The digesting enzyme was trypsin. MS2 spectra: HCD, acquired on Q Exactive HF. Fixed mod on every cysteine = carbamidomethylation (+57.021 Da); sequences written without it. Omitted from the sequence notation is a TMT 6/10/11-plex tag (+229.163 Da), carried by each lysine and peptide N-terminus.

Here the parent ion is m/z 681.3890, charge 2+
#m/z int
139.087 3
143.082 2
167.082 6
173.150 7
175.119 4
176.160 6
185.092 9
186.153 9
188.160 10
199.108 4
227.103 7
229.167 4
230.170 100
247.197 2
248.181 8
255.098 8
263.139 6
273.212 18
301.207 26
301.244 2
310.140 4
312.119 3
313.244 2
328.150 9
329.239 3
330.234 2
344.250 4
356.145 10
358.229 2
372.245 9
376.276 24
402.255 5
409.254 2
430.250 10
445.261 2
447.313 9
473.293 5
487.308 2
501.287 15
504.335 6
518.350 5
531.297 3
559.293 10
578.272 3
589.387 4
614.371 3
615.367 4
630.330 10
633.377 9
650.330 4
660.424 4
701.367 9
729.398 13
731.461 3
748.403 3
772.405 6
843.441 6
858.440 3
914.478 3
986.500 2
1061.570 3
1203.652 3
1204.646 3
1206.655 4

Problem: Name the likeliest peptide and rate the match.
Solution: AAEIDEQK - firm, 99%

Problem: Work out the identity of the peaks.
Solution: whole tag at 230.170 | a1 at 273.212 | b1 at 301.207 | a2 at 344.250 | b2 at 372.245 | y1 at 376.276 | a3 at 473.293 | y2-NH3 at 487.308 | b3 at 501.287 | y2 at 504.335 | b4 at 614.371 | y3-H2O at 615.367 | y3 at 633.377 | b5 at 729.398 | y4 at 748.403 | b6 at 858.440 | b7 at 986.500 | y7 at 1061.570